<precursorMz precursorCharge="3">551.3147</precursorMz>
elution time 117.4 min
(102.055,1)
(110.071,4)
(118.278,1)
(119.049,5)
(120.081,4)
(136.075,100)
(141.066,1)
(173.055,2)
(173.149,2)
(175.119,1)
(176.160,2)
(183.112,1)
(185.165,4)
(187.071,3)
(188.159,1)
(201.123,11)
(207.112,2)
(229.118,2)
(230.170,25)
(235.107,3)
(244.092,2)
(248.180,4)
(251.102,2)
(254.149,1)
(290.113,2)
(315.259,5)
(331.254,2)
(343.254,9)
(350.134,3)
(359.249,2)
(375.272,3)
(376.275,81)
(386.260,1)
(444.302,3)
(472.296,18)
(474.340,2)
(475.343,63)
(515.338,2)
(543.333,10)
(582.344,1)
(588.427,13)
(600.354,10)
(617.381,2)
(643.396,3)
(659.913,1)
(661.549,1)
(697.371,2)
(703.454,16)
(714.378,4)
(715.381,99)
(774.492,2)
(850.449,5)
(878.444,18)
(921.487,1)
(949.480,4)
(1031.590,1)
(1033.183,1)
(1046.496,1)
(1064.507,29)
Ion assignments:
ion	m/z
y1	376.28
y2	475.34
y3	588.43
y4	703.45
y5	774.49
b1	343.25
b2	472.30
b3	543.33
b4	600.35
b5	715.38
b6	878.44
b7	949.48
b8	1064.51
y1-17	359.25
b4-18	582.34
b5-18	697.37
b8-18	1046.50
a1	315.26
a2	444.30
a3	515.34
a6	850.45
a7	921.49
int. GD	173.06
int. AD	187.07
int. DL-28	201.12
int. YA-28	207.11
int. DL	229.12
int. YA	235.11
int. AGD	244.09
int. DYA	350.13
Imm-E	102.06
Imm-Y	136.08
tag ion	230.17
Proposed peptide: [TMT6plex]-LEAGDYADLVK[TMT6plex], 0.99
Modifications: a TMT 6/10/11-plex tag on the N-terminus and a TMT 6/10/11-plex tag on K11
Theoretical neutral mass: 1650.9234 Da
Matched intensity: 91%
Cleavages seen: 10 of 10
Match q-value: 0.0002
Protein match: Cytoskeleton-associated protein 5 (Ckap5, A2AGT5)
Residues: 312-322
Protein's organism: Mus musculus

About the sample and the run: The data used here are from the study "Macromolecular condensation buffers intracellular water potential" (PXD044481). Organism: Mus musculus. Sample details: material: primary lung fibroblasts; tmt channels: control, hypoosmotic, hyperosmotic, low temperature, high temperature (duplicates) mixed in one run. enzyme=trypsin. The instrument was Q Exactive, and the fragmentation method was HCD.